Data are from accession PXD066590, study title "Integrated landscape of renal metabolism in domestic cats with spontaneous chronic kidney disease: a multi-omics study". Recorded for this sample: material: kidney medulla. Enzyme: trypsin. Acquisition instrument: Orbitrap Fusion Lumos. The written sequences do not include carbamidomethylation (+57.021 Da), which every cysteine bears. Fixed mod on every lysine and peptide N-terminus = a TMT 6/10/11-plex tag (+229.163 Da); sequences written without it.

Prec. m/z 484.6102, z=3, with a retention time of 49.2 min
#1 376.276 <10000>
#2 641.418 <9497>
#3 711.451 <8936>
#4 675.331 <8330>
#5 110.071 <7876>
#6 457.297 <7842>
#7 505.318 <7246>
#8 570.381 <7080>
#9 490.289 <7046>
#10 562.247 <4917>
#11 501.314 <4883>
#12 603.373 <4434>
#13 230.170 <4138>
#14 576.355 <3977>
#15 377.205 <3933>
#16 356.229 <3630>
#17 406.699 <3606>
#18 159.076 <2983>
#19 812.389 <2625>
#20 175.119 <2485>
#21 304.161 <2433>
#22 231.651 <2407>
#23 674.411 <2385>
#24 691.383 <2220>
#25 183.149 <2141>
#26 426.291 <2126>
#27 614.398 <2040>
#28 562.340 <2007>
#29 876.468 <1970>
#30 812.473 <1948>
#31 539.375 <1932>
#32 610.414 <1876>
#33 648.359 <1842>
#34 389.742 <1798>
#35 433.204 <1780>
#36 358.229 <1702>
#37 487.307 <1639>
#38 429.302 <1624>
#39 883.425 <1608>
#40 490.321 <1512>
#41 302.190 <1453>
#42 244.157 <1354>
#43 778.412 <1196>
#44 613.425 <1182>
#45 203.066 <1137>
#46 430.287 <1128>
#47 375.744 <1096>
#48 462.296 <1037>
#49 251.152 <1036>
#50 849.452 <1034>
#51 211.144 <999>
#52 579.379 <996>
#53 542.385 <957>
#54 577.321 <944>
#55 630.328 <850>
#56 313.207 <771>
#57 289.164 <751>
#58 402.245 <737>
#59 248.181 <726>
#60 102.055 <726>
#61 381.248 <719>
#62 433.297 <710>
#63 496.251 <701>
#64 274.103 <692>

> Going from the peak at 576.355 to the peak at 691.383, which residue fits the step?
The observed gap, 115.028, agrees with the residue mass of aspartate (D), 115.027.

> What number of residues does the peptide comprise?
Number of residues: 9.

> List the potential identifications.
M[Oxidation]ILASDAEK 99%

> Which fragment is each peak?
376.276 [y1], 505.318 [y2], 576.355 [y3], 691.383 [y4], 778.412 [y5], 849.452 [y6], 377.205 [b1], 490.289 [b2], 603.373 [b3], 674.411 [b4], 876.468 [b6], 487.307 [y2-H2O], 244.157 [y2-H2O²⁺], 426.291 [b2-CH4SO], 539.375 [b3-CH4SO], 610.414 [b4-CH4SO], 812.473 [b6-CH4SO], 462.296 [a2], 274.103 [int(ASD)], 102.055 [imm(E)], 230.170 [whole tag]
Probably mixed in: AGVLAHLEEER [z=3] - 175.119 [y1], 304.161 [y2], 358.229 [b2], 433.204 [y3], 457.297 [b3], 562.247 [y4], 570.381 [b4], 641.418 [b5], 675.331 [y5], 812.389 [y6], 883.425 [y7]